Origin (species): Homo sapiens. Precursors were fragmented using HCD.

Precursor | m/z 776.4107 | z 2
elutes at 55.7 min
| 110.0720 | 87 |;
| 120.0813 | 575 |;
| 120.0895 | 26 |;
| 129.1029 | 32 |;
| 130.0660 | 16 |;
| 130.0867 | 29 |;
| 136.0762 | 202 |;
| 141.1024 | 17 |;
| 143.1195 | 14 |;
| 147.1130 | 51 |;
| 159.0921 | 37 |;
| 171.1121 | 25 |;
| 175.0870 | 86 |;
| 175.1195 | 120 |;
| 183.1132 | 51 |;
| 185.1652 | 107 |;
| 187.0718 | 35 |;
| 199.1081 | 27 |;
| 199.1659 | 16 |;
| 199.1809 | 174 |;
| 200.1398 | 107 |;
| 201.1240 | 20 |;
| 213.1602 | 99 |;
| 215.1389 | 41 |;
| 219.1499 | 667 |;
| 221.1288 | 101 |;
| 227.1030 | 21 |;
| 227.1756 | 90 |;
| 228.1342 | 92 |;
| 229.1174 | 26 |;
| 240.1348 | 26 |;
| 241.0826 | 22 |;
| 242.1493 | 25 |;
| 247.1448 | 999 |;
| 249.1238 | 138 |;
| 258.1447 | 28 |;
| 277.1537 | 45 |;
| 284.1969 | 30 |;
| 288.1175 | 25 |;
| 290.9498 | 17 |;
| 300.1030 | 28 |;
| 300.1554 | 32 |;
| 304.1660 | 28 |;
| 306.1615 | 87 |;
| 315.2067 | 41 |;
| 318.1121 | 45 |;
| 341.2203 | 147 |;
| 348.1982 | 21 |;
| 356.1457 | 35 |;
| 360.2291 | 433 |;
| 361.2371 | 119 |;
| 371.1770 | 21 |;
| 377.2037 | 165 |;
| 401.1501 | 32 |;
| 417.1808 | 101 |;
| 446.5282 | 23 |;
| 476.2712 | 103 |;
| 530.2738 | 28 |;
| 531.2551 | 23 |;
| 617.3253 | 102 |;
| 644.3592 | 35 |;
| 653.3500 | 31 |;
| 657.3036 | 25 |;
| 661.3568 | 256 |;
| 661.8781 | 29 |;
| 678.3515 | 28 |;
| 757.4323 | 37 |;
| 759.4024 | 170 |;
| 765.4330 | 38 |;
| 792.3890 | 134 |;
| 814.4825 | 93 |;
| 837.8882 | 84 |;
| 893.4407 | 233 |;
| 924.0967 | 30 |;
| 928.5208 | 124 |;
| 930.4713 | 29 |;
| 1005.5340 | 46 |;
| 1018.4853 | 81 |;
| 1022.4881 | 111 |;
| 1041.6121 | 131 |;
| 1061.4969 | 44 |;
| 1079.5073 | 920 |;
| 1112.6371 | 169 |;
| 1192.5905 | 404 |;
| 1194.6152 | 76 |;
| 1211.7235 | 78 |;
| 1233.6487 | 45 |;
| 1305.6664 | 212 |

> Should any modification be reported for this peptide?
The answer is no.

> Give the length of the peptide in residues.
Residues: 14.

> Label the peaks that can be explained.
* 247.1448 = b2+
* 1079.5073 = y10+
* 219.1499 = a2+
* 120.0813 = Imm-F
* 360.2291 = b3+
* 1192.5905 = y11+
* 661.3568 = y6+
* 893.4407 = y8+
* 1305.6664 = y12+
* 199.1809 = int(LL-CO)
* 377.2037 = y3+
* 792.3890 = y7+
* 1022.4881 = y9+
* 185.1652 = int(VL-CO)
* 200.1398 = int(QV-CO)
* 476.2712 = y4+
* 213.1602 = int(VL)
* 228.1342 = int(QV)
* 227.1756 = int(LL)
* 183.1132 = int(VT-H2O)
* 147.1130 = y1+
* 1061.4969 = y10-H2O+
* 187.0718 = int(GE)
* 300.1554 = int(LGE)
* 129.1029 = y1-H2O+
* 284.1969 = int(LLG)
* 130.0867 = y1-NH3+
* 930.4713 = b9-H2O+
* 258.1447 = y2-H2O+
* 171.1121 = int(LG)
* 288.1175 = int(GET)
* 531.2551 = y10-H2O++
* 201.1240 = int(VT)
* 143.1195 = int(LG-CO)

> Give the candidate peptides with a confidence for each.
{"FVLLGETMGQVTEK": "very high"}

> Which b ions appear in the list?
b2 and b3.

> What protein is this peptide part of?
Integrin alpha-9 (ITGA9, Q13797), residues 532 to 545.

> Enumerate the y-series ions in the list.
y1, y3, y4, y6, y7, y8, y9, y10, y11 and y12.